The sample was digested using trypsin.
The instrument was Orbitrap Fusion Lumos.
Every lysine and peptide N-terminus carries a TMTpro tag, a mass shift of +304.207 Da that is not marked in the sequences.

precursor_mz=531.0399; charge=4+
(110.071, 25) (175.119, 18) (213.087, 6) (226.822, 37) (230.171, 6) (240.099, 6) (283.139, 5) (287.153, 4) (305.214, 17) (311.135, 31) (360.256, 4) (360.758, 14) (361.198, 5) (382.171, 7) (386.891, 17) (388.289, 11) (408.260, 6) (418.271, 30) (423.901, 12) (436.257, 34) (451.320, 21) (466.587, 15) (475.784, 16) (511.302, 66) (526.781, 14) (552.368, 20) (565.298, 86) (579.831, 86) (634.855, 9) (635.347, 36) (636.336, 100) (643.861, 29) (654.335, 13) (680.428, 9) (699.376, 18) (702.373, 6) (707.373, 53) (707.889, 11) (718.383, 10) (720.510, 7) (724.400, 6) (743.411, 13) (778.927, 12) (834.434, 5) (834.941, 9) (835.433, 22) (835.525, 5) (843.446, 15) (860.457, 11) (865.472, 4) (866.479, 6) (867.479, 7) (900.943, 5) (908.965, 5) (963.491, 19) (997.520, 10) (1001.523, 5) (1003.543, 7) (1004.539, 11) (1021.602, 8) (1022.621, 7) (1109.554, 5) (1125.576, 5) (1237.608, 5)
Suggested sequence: MEAAQQHADDKIR
Confidence: very high, 99%
Could also be: n/a
Error: +0.5 ppm
Backbone bonds with an ion: 11 of 12
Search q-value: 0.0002
Residues the ladder does not order: K11-I12
Ion assignments: 175.119 y1, 720.510 y3, 360.758 y3^2+, 835.525 y4, 418.271 y4^2+, 475.784 y5^2+, 1021.602 y6, 511.302 y6^2+, 579.831 y7^2+, 386.891 y7^3+, 643.861 y8^2+, 707.889 y9^2+, 743.411 y10^2+, 778.927 y11^2+, 843.446 y12^2+, 436.257 b1, 565.298 b2, 636.336 b3, 707.373 b4, 835.433 b5, 963.491 b6, 634.855 y8-H2O^2+, 635.347 y8-NH3^2+, 699.376 y9-NH3^2+, 834.941 y12-NH3^2+, 908.965 b11-NH3^2+, 408.260 a1, 526.781 precursor-NH3^4+, 110.071 imm H, 305.214 cleaved tag